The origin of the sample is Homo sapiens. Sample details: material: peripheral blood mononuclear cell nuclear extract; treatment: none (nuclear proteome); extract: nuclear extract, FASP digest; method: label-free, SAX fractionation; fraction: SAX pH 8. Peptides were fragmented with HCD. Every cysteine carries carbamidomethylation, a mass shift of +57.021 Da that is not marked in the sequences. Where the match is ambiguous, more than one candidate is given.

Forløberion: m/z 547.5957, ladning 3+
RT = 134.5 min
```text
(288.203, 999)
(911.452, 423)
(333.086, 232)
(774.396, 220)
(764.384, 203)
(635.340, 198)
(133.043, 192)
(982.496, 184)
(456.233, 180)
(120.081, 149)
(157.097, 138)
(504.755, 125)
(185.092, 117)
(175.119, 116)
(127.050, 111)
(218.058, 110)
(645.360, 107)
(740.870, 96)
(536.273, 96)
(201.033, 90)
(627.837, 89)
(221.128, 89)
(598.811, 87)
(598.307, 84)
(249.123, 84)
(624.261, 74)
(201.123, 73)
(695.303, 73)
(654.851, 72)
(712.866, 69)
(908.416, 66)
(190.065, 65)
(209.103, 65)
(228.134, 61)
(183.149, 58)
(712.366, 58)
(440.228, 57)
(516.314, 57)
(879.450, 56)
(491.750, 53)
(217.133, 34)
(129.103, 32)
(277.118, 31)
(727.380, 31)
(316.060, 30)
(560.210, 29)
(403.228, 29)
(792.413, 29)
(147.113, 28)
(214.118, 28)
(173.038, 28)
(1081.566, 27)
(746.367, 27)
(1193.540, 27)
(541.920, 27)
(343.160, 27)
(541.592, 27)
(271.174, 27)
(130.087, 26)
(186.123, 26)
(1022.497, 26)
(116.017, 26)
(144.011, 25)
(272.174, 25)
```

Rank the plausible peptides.
CGDLNVAHEEIDLR
Posterior probability: 0.99

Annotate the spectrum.
133.043 a1, 175.119 y1, 186.123 internal NV-CO, 190.065 a2, 209.103 internal AH, 214.118 internal NV, 218.058 b2, 228.134 internal LN, 271.174 y2-NH3, 288.203 y2, 333.086 b3, 343.160 internal DLN, 403.228 y3, 456.233 y7 2+, 491.750 y8 2+, 516.314 y4, 541.592 prec-H2O 3+, 541.920 prec-NH3 3+, 560.210 b5, 598.307 y10 2+, 598.811 y10 2+ 13C, 645.360 y5, 654.851 y11 2+, 712.366 y12 2+, 712.866 y12 2+ 13C, 740.870 y13 2+, 774.396 y6, 911.452 y7, 982.496 y8, 1081.566 y9

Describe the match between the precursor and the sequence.
Theory gives m/z 547.5947; the error is then +1.7 ppm.

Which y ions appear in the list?
y1, y2, y3, y4, y5, y6, y7, y8, y9, y10, y11, y12 and y13.

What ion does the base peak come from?
Assignment for m/z 288.203: y2, i.e. the last 2 residues (LR), charge 1+.